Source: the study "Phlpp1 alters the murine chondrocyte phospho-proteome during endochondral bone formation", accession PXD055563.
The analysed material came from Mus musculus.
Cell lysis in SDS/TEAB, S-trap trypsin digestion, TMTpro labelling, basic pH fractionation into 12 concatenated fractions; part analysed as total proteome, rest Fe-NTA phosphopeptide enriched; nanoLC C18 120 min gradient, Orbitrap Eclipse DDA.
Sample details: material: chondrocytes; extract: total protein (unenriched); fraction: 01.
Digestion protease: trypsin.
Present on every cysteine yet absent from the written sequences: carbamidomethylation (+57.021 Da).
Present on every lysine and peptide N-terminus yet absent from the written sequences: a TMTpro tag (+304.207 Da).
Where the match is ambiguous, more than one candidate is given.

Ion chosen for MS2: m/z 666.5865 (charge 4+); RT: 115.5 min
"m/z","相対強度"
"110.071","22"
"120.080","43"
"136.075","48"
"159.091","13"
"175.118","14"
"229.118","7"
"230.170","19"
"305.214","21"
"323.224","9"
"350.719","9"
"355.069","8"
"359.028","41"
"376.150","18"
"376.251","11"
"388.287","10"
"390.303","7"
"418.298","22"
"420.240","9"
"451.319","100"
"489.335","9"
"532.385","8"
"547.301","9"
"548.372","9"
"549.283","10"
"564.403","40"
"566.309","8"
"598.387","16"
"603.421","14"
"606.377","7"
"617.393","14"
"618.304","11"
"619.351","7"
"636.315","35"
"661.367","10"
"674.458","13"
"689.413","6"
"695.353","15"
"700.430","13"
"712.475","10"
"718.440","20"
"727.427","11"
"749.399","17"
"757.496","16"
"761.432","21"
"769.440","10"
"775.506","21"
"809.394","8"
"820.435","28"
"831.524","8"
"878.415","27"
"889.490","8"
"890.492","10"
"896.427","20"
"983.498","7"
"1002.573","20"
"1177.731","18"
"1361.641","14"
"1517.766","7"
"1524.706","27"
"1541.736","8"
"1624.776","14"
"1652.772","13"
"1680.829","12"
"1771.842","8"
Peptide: DESLAYYIENQFHEFK + a sodium ion in place of a proton (+21.982 Da) (site open) (prob. 0.90)
Protein's organism: Mus musculus
Peak assignments: 451.319 = y1; 598.387 = y2; 727.427 = y3; 1517.766 = y9; 1680.829 = y10; 420.240 = b1; 549.283 = b2; 636.315 = b3; 749.399 = b4; 820.435 = b5; 983.498 = b6; 1524.706 = b10; 1652.772 = b11; 618.304 = b3-18; 1624.776 = a11; 110.071 = imm H; 120.080 = imm F; 136.075 = imm Y; 305.214 = cleaved tag